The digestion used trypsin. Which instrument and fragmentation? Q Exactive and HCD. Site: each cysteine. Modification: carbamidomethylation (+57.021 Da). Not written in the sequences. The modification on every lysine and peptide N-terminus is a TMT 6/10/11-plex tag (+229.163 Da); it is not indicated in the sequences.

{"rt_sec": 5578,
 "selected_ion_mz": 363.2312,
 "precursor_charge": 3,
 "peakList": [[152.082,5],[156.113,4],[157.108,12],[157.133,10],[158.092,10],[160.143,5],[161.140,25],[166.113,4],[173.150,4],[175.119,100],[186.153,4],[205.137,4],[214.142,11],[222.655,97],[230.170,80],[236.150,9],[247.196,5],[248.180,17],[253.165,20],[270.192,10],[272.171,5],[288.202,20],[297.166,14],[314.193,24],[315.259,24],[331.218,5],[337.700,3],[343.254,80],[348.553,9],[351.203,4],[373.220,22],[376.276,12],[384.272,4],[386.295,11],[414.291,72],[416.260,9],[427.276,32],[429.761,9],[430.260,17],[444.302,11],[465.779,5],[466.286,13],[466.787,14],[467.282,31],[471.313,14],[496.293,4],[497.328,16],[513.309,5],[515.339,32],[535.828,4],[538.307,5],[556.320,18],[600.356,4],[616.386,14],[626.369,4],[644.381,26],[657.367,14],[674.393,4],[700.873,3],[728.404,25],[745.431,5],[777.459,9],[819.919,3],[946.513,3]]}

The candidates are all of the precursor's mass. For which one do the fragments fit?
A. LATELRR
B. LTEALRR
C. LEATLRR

(A)
Matched b and y ions: 13 for A, 10 for B and 10 for C.

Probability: 0.99
What each peak is: 175.119 [y1] | 222.655 [y3^2] | 343.254 [b1] | 230.170 [cleaved tag] | 414.291 [b2] | 427.276 [y3-NH3] | 515.339 [b3] | 644.381 [b4] | 728.404 [y6-NH3] | 314.193 [y2-NH3] | 315.259 [a1] | 373.220 [y6^2] | 556.320 [y4-NH3] | 497.328 [b3-H2O] | 657.367 [y5-NH3] | 616.386 [a4] | 157.108 [y1-H2O] | 214.142 [y3-NH3^2] | 386.295 [a2] | 444.302 [y3] | 158.092 [y1-NH3] | 270.192 [internal LR] | 331.218 [y2] | 745.431 [y6] | 626.369 [b4-H2O] | 674.393 [y5] | 166.113 [y2^2] | 337.700 [y5^2]